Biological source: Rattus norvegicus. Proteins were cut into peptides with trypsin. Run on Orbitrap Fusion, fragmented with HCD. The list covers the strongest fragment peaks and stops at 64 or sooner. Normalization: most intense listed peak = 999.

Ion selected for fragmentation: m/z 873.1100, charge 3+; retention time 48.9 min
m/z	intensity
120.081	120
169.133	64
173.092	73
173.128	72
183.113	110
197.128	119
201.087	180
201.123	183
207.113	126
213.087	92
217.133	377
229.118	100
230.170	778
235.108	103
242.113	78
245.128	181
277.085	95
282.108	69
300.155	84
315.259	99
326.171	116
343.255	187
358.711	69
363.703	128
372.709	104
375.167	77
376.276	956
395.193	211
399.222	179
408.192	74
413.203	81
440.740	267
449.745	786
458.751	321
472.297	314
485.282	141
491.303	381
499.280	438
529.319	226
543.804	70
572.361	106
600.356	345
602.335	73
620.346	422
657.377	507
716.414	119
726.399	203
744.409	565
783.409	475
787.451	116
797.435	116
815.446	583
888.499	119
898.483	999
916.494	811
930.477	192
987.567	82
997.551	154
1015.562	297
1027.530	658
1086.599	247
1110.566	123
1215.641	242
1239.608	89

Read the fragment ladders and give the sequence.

A neutral mass of 2616.308 Da follows from the precursor at m/z 873.1100 with charge 3+.

y series read C-terminus first; origin at water plus a proton (19.018):
y1 376.276: +357.258 = K(+229.16)
y2 491.303: +115.027 = D
y3 620.346: +129.043 = E
y4 783.409: +163.063 = Y
y5 930.477: +147.068 = F
y6 1027.530: +97.053 = P
Interval from the last y ion to the full peptide (MH+): 1589.79 = a gap of unknown composition

From the N-terminus, the b series, with one proton (1.007) as its origin:
b1 343.255: +342.248 = L/I with the terminal +229.16
b2 472.297: +129.042 = E
b3 529.319: +57.022 = G
b4 600.356: +71.037 = A
b5 657.377: +57.021 = G
b6 744.409: +87.032 = S
b7 815.446: +71.037 = A
b8 916.494: +101.048 = T
b9 1015.562: +99.068 = V
b10 1086.599: +71.037 = A
b11 1215.641: +129.042 = E

Given the precursor mass, the b ion at 1215.641 and the y ion at 1027.530 break bonds that are 375.15 apart: a gap of unknown composition

Reading, N- to C-terminus: [TMT6plex]-LEGAGSATVAE<gap 375.15>PFYEDK[TMT6plex] (unresolved stretches are given as masses). L stands for leucine or isoleucine, which have the same mass.

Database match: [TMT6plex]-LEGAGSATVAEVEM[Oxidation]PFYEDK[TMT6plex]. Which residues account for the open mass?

375.15: VEM[Oxidation], 375.146 by calculation
Its calculated mass is 2616.303 Da, and the precursor gives 2616.308.

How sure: 99%
Ions assigned: 120.081 = immonium F, 173.092 = int. AT, 173.128 = int. TV-CO, 183.113 = int. TV-H2O, 201.087 = int. AE, 201.123 = int. TV, 217.133 = int. PF-CO, 229.118 = int. EV, 230.170 = tag ion, 245.128 = int. PF, 277.085 = int. EM[Oxidation], 300.155 = int. VAE, 315.259 = a1, 343.255 = b1, 376.276 = y1, 399.222 = int. VAEV, 408.192 = int. PFY, 472.297 = b2, 491.303 = y2, 529.319 = b3, 572.361 = a4, 600.356 = b4, 602.335 = y3-H2O, 620.346 = y3, 657.377 = b5, 716.414 = a6, 726.399 = b6-H2O, 744.409 = b6, 783.409 = y4, 787.451 = a7, 797.435 = b7-H2O, 815.446 = b7, 888.499 = a8, 898.483 = b8-H2O, 916.494 = b8, 930.477 = y5, 987.567 = a9, 997.551 = b9-H2O, 1015.562 = b9, 1027.530 = y6, 1086.599 = b10, 1110.566 = y7-CH4SO, 1215.641 = b11, 1239.608 = y8-CH4SO